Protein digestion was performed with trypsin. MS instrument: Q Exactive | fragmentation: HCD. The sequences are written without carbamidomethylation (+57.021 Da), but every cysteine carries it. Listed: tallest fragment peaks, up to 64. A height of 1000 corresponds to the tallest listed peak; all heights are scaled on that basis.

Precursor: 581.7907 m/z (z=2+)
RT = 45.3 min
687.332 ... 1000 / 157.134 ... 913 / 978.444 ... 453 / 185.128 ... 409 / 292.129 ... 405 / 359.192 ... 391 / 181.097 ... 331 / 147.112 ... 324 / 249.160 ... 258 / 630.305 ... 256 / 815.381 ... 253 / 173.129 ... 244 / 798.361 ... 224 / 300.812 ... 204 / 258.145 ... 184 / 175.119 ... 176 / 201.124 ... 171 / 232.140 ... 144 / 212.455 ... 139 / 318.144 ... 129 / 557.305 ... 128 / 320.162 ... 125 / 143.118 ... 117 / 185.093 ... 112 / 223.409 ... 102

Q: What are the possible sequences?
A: AIYQGPSSPDK
Certainty: 0.99

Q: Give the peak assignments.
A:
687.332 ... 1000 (y7) / 157.134 ... 913 (a2) / 978.444 ... 453 (y9) / 185.128 ... 409 (b2) / 292.129 ... 405 (int(YQ)) / 359.192 ... 391 (y3) / 181.097 ... 331 (?) / 147.112 ... 324 (y1) / 249.160 ... 258 (?) / 630.305 ... 256 (y6) / 815.381 ... 253 (y8) / 173.129 ... 244 (?) / 798.361 ... 224 (y8-NH3) / 300.812 ... 204 (?) / 258.145 ... 184 (?) / 175.119 ... 176 (?) / 201.124 ... 171 (?) / 232.140 ... 144 (?) / 212.455 ... 139 (?) / 318.144 ... 129 (?) / 557.305 ... 128 (?) / 320.162 ... 125 (?) / 143.118 ... 117 (?) / 185.093 ... 112 (int(PS)) / 223.409 ... 102 (?)